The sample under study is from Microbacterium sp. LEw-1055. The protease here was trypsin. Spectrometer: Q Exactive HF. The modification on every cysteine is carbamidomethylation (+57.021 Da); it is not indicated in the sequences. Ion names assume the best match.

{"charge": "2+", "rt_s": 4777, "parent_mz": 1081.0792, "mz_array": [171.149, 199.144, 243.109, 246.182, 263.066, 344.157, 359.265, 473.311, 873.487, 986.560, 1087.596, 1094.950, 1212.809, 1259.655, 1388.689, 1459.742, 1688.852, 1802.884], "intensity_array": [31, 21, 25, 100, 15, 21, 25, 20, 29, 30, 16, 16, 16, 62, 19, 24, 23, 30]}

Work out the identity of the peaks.
y2 +VK (246.182) | y3 +I (359.265) | y4 +N (473.311) | b2 +VV (199.144) | b7 (873.487) | b8 +L (986.560) | b9 +T (1087.596) | b11 +GD (1259.655) | b12 +E (1388.689) | b13 +A (1459.742) | b16 +TGA (1688.852) | b17 +N (1802.884) | a2 (171.149) | int. GAN (243.109) | int. TGAN (344.157)

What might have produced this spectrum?
VVFERLELTGDEATGANIVK
Certainty: 0.99
Competing matches: none close

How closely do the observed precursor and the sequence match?
m/z (calc) = 1081.0786; error = +0.6 ppm.

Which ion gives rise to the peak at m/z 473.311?
The annotation at m/z 473.311 is y4, which stands for the last 4 residues (NIVK), charge 1+.

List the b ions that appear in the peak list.
b2, b7, b8, b9, b11, b12, b13, b16 and b17.